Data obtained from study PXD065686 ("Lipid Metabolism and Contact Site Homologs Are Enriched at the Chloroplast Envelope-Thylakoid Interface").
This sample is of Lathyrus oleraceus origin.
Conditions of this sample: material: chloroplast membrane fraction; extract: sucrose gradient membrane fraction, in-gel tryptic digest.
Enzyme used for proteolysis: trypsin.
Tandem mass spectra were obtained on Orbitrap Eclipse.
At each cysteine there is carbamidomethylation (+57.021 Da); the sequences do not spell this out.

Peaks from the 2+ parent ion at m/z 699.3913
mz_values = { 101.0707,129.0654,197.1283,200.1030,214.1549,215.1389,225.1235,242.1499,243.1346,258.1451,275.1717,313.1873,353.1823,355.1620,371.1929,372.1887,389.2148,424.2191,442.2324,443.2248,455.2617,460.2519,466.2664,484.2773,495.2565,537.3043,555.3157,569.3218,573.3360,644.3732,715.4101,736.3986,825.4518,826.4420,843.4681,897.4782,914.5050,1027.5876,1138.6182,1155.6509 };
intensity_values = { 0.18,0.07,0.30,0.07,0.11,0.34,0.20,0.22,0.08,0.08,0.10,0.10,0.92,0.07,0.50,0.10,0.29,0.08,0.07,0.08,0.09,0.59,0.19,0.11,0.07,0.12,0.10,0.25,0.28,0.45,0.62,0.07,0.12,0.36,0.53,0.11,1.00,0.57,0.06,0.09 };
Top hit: ELQLAQAAIANQK - 0.99
Modified residues: none
Elemental formula: C60H104N18O20
Share of listed intensity explained: 90%
Backbone bonds with an ion: 10 of 12
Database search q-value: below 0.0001
Source protein: Uncharacterized protein (KIW84_074098, A0A9D4VSV0)
Location: 1217-1229
Organism: Pisum sativum
Neutral mass: 1396.768 Da
Residues the ladder does not order: E1-L2, Q12-K13
Peak assignments: imm(Q) = 101.0707; int(AQ) = 200.1030; int(LQ-CO) = 214.1549; a2 = 215.1389; b2-H2O = 225.1235; int(LQ) = 242.1499; b2 = 243.1346; y2-NH3 = 258.1451; y2 = 275.1717; int(QLA) = 313.1873; b3-H2O = 353.1823; b3 = 371.1929; y3-NH3 = 372.1887; y3 = 389.2148; y4-NH3 = 443.2248; y4 = 460.2519; b4-H2O = 466.2664; b4 = 484.2773; b5-H2O = 537.3043; b5 = 555.3157; y5 = 573.3360; y6 = 644.3732; y7 = 715.4101; b7-H2O = 736.3986; b8 = 825.4518; y8-NH3 = 826.4420; y8 = 843.4681; y9-NH3 = 897.4782; y9 = 914.5050; y10 = 1027.5876; y11-NH3 = 1138.6182; y11 = 1155.6509